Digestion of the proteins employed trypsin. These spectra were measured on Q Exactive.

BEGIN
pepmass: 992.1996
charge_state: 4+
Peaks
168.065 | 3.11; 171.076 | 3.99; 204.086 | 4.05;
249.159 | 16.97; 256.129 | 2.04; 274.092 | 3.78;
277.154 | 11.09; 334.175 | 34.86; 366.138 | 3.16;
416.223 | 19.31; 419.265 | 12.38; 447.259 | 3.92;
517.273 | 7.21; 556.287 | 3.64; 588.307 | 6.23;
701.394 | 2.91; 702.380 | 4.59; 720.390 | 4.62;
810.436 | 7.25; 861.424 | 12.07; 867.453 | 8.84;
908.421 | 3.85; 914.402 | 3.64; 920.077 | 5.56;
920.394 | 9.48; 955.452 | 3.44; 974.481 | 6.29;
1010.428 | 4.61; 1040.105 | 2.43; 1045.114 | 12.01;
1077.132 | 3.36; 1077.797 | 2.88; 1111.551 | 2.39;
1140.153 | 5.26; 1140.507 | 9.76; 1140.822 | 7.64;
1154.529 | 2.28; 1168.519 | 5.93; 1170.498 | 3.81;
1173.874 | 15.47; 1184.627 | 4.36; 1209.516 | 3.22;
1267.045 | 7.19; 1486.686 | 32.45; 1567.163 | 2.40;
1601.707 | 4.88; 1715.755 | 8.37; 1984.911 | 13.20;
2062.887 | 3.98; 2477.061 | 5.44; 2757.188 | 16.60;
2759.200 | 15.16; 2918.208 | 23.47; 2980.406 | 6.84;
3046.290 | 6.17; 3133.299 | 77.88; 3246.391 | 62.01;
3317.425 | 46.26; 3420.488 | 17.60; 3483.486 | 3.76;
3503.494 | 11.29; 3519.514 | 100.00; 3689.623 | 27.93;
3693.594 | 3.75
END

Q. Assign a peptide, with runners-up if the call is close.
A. LYGITTALSQC(cam)PQGHNYC(cam)SVNN(deam)GGC(cam)THLC(cam)LATPGSR
Est. probability: 0.98

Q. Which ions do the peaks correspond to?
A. 3519.514: y32, 3133.299: y28, 3246.391: y29, 3317.425: y30, 334.175: b3, 1486.686: y14, 3689.623: y34, 2918.208: y26, 416.223: y4, 249.159: a2, 419.265: a4, 861.424: y8, 1045.114: y28^3, 277.154: b2, 1715.755: y16, 517.273: y5, 1267.045: y23^2, 588.307: y6, 3046.290: y27, 1140.153: y31^3, 1601.707: y15, 720.390: b7, 702.380: b7-18, 447.259: b4, 556.287: y10^2, 701.394: y7, 1567.163: y28^2, 256.129: int TPG

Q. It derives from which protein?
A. Nidogen-1 (NID1, P14543), residues 1195 to 1230.

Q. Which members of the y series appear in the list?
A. y4, y5, y6, y7, y8, y10, y14, y15, y16, y23, y26, y27, y28, y29, y30, y31, y32 and y34.

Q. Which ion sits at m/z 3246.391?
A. It is y29 at m/z 3246.391: the last 29 residues (LSQCPQGHNYCSVNNGGCTHLCLATPGSR), charge 1+.

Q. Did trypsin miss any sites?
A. The peptide contains none.